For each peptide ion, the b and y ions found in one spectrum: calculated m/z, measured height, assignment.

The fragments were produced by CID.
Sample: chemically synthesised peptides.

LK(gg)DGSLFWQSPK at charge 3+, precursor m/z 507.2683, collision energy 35
* 244.166 [4.00] (y2+)
* 308.158 [1.00] (b5++)
* 323.171 [22.00] (y5++)
* 331.198 [24.00] (y3+)
* 356.229 [17.00] (b2+)
* 364.701 [10.00] (b6++)
* 396.706 [100.00] (y6++)
* 438.235 [50.00] (b7++)
* 453.248 [7.00] (y7++)
* 459.256 [33.01] (y4+)
* 471.256 [2.00] (b3+)
* 496.764 [2.00] (y8++)
* 528.278 [1.00] (b4+)
* 531.274 [20.00] (b8++)
* 582.788 [4.00] (y10++)
* 595.304 [31.01] (b9++)
* 615.310 [13.00] (b5+)
* 638.820 [5.00] (b10++)
* 645.336 [79.00] (y5+)
* 687.346 [5.00] (b11++)
* 703.857 [1.00] (y11++)
* 728.394 [62.99] (b6+)
* 792.404 [24.00] (y6+)
* 875.462 [16.00] (b7+)

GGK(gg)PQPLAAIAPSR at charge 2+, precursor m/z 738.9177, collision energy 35
* 357.188 [49.00] (b3+)
* 359.204 [17.00] (y3+)
* 430.241 [30.00] (y4+)
* 454.241 [1.00] (b4+)
* 543.325 [7.00] (y5+)
* 560.827 [8.00] (y11++)
* 582.299 [11.00] (b5+)
* 608.346 [2.00] (b12++)
* 614.362 [16.00] (y6+)
* 651.862 [1.00] (b13++)
* 679.352 [1.00] (b6+)
* 681.896 [34.01] (y12++)
* 685.399 [9.00] (y7+)
* 710.407 [3.00] (y13++)
* 792.436 [5.00] (b7+)
* 863.473 [11.00] (b8+)
* 895.536 [28.00] (y9+)
* 934.510 [5.00] (b9+)
* 1023.595 [3.00] (y10+)
* 1047.595 [25.00] (b10+)
* 1118.632 [21.00] (b11+)
* 1120.647 [100.00] (y11+)

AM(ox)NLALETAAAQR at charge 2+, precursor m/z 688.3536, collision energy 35
* 219.080 [6.00] (b2+)
* 303.178 [11.00] (y2+)
* 333.123 [13.00] (b3+)
* 374.215 [30.00] (y3+)
* 445.252 [48.00] (y4+)
* 446.207 [40.99] (b4+)
* 516.289 [28.00] (y5+)
* 517.244 [29.00] (b5+)
* 579.317 [2.00] (y11++)
* 617.337 [47.00] (y6+)
* 630.328 [26.00] (b6+)
* 652.835 [3.00] (y12++)
* 746.379 [68.99] (y7+)
* 759.371 [16.00] (b7+)
* 859.463 [79.98] (y8+)
* 860.418 [37.99] (b8+)
* 930.500 [100.00] (y9+)
* 931.455 [54.00] (b9+)
* 1002.492 [18.99] (b10+)
* 1043.584 [9.00] (y10+)
* 1073.530 [12.00] (b11+)
* 1157.627 [20.00] (y11+)
* 1201.588 [8.00] (b12+)

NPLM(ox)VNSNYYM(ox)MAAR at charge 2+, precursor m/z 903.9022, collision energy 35
* 317.193 [11.60] (y3+)
* 325.187 [13.05] (b3+)
* 448.234 [13.05] (y4+)
* 472.222 [31.88] (b4+)
* 561.739 [1.45] (y9++)
* 571.291 [31.88] (b5+)
* 595.269 [21.74] (y5+)
* 668.295 [7.24] (y11++)
* 685.334 [20.29] (b6+)
* 741.812 [10.14] (y12++)
* 758.332 [46.39] (y6+)
* 772.366 [14.49] (b7+)
* 798.354 [39.14] (y13++)
* 846.881 [95.65] (y14++)
* 886.409 [76.81] (b8+)
* 921.396 [20.29] (y7+)
* 1035.439 [36.23] (y8+)
* 1049.472 [10.14] (b9+)
* 1122.471 [50.73] (y9+)
* 1212.535 [8.70] (b10+)
* 1236.514 [100.00] (y10+)
* 1335.582 [71.00] (y11+)
* 1359.571 [7.24] (b11+)
* 1482.617 [49.27] (y12+)
* 1490.611 [4.35] (b12+)
* 1561.648 [7.24] (b13+)
* 1595.702 [4.35] (y13+)
* 1632.686 [8.70] (b14+)

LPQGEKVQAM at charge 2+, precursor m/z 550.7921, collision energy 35
* 211.144 [4.00] (b2+)
* 221.095 [6.00] (y2+)
* 339.203 [3.00] (b3+)
* 349.154 [2.00] (y3+)
* 396.224 [2.00] (b4+)
* 440.748 [2.00] (b8++)
* 445.724 [5.00] (y8++)
* 448.222 [2.00] (y4+)
* 476.267 [12.00] (b9++)
* 494.250 [100.00] (y9++)
* 525.267 [10.00] (b5+)
* 576.317 [4.00] (y5+)
* 653.362 [4.00] (b6+)
* 705.360 [2.00] (y6+)
* 752.430 [5.00] (b7+)
* 762.381 [20.00] (y7+)
* 880.489 [12.00] (b8+)
* 890.440 [8.00] (y8+)
* 951.526 [4.00] (b9+)

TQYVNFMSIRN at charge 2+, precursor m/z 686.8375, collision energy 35
* 230.114 [17.00] (b2+)
* 289.162 [18.01] (y2+)
* 393.177 [20.00] (b3+)
* 402.246 [8.00] (y3+)
* 441.219 [2.00] (y7++)
* 489.278 [39.99] (y4+)
* 490.753 [2.00] (y8++)
* 492.245 [13.00] (b4+)
* 572.284 [12.00] (y9++)
* 606.288 [13.00] (b5+)
* 620.318 [100.00] (y5+)
* 636.314 [5.00] (y10++)
* 753.357 [11.00] (b6+)
* 767.387 [17.00] (y6+)
* 881.430 [52.98] (y7+)
* 884.397 [17.00] (b7+)
* 971.429 [4.00] (b8+)
* 980.498 [31.01] (y8+)
* 1084.513 [11.00] (b9+)
* 1143.562 [66.99] (y9+)
* 1240.614 [5.00] (b10+)

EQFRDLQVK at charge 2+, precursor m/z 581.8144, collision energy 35
* 244.166 [9.75] (y4++)
* 246.181 [29.27] (y2+)
* 258.108 [7.32] (b2+)
* 281.143 [2.44] (b4++)
* 338.656 [7.32] (b5++)
* 374.240 [12.19] (y3+)
* 379.730 [7.32] (y6++)
* 395.198 [7.32] (b6++)
* 405.177 [2.44] (b3+)
* 453.264 [12.19] (y7++)
* 459.227 [24.39] (b7++)
* 487.324 [90.23] (y4+)
* 508.762 [48.78] (b8++)
* 517.293 [100.00] (y8++)
* 561.278 [73.19] (b4+)
* 602.351 [14.64] (y5+)
* 676.305 [100.00] (b5+)
* 758.452 [21.95] (y6+)
* 789.389 [31.71] (b6+)
* 905.520 [17.08] (y7+)
* 917.448 [90.23] (b7+)
* 1016.516 [97.56] (b8+)
* 1033.579 [7.32] (y8+)

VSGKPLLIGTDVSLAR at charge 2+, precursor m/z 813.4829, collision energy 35
* 372.224 [5.00] (b4+)
* 409.722 [1.00] (y8++)
* 446.272 [3.00] (y4+)
* 545.341 [16.00] (y5+)
* 582.361 [4.00] (b6+)
* 627.874 [5.00] (y12++)
* 660.367 [3.00] (y6+)
* 691.922 [4.00] (y13++)
* 695.445 [15.00] (b7+)
* 720.433 [7.00] (y14++)
* 761.415 [5.00] (y7+)
* 763.949 [4.00] (y15++)
* 818.437 [5.00] (y8+)
* 865.551 [2.00] (b9+)
* 931.521 [27.00] (y9+)
* 966.598 [2.00] (b10+)
* 1044.605 [11.00] (y10+)
* 1081.625 [7.00] (b11+)
* 1157.689 [4.00] (y11+)
* 1180.694 [2.00] (b12+)
* 1254.742 [100.00] (y12+)

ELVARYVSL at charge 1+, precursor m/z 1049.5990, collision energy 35
* 342.202 [3.00] (b3+)
* 413.239 [2.00] (b4+)
* 481.266 [1.00] (y4+)
* 569.341 [43.99] (b5+)
* 637.367 [8.00] (y5+)
* 708.404 [10.00] (y6+)
* 732.404 [15.00] (b6+)
* 807.472 [13.00] (y7+)
* 831.472 [20.00] (b7+)
* 918.504 [62.99] (b8+)
* 920.556 [100.00] (y8+)

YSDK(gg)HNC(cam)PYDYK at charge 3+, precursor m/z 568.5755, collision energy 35
* 251.103 [2.00] (b2+)
* 310.176 [32.01] (y2+)
* 366.130 [3.00] (b3+)
* 423.179 [1.00] (y6++)
* 425.203 [1.00] (y3+)
* 430.188 [2.00] (b6++)
* 480.200 [1.00] (y7++)
* 510.204 [8.00] (b7++)
* 548.729 [4.00] (y8++)
* 558.730 [5.00] (b8++)
* 608.267 [1.00] (b4+)
* 640.262 [5.00] (b9++)
* 669.798 [14.00] (y9++)
* 685.319 [8.00] (y5+)
* 697.775 [100.00] (b10++)
* 727.312 [14.00] (y10++)
* 745.326 [2.00] (b5+)
* 770.828 [10.00] (y11++)
* 779.307 [3.00] (b11++)
* 845.350 [2.00] (y6+)
* 959.393 [1.00] (y7+)
* 1019.400 [2.00] (b7+)

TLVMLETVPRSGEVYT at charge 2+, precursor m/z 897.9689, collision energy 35
* 283.129 [2.00] (y2+)
* 382.197 [2.00] (y3+)
* 445.248 [2.00] (b4+)
* 554.785 [1.00] (y10++)
* 558.332 [3.00] (b5+)
* 568.261 [1.00] (y5+)
* 642.853 [1.00] (b12++)
* 655.293 [3.00] (y6+)
* 675.849 [2.00] (y12++)
* 687.375 [6.00] (b6+)
* 707.374 [9.00] (b13++)
* 741.369 [5.00] (y13++)
* 756.908 [29.00] (b14++)
* 788.422 [12.00] (b7+)
* 790.903 [7.00] (y14++)
* 811.394 [7.00] (y7+)
* 838.440 [26.00] (b15++)
* 847.445 [7.00] (y15++)
* 887.491 [11.00] (b8+)
* 908.447 [100.00] (y8+)
* 984.543 [2.00] (b9+)
* 1007.516 [15.00] (y9+)
* 1108.563 [14.00] (y10+)
* 1140.645 [6.00] (b10+)
* 1227.677 [3.00] (b11+)
* 1237.606 [10.00] (y11+)
* 1284.698 [1.00] (b12+)
* 1350.690 [3.00] (y12+)
* 1413.741 [7.00] (b13+)
* 1481.730 [2.00] (y13+)
* 1512.809 [12.00] (b14+)

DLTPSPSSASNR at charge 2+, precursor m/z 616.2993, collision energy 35
* 229.118 [10.00] (b2+)
* 330.166 [38.99] (b3+)
* 359.678 [5.00] (y7++)
* 376.194 [2.00] (y3+)
* 403.194 [1.00] (y8++)
* 451.720 [97.02] (y9++)
* 502.244 [56.98] (y10++)
* 514.251 [5.00] (b5+)
* 534.263 [2.00] (y5+)
* 718.348 [16.00] (y7+)
* 805.380 [4.00] (y8+)
* 902.433 [100.00] (y9+)
* 1003.480 [5.00] (y10+)